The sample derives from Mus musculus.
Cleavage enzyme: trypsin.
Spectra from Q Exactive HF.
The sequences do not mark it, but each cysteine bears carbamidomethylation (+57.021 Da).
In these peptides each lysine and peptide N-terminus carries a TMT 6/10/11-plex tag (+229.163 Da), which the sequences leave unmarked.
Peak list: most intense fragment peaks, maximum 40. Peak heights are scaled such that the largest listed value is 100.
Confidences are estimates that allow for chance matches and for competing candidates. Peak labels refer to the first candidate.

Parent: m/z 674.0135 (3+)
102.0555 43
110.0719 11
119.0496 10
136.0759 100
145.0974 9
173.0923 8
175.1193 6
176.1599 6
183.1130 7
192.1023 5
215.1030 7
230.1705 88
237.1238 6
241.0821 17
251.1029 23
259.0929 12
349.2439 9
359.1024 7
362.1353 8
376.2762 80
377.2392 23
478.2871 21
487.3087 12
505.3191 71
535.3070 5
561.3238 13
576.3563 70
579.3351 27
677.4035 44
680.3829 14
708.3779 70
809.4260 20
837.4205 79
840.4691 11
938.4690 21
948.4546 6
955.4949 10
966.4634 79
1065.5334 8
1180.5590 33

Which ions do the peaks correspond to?
y(1) (376.28), y(2) (505.32), y(3) (576.36), y(4) (677.40), y(5) (840.47), y(6) (955.49), b(1) (377.24), b(2) (478.29), b(3) (579.34), b(4) (708.38), b(5) (837.42), b(6) (966.46), b(7) (1065.53), b(8) (1180.56), y(2)-H2O (487.31), y(6)-NH3 (938.47), b(3)-H2O (561.32), b(6)-H2O (948.45), a(1) (349.24), a(4) (680.38), a(5) (809.43), internal TA-CO (145.10), internal TA (173.09), internal VD (215.10), internal EE-H2O (241.08), internal EE (259.09), Imm-E (102.06), Imm-Y (136.08), cleaved tag (230.17)

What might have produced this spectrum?
  FTTEEEVDYTAEK [very strong]

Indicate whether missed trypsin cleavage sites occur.
No missed cleavages.

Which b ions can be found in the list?
b1, b2, b3, b4, b5, b6, b7 and b8.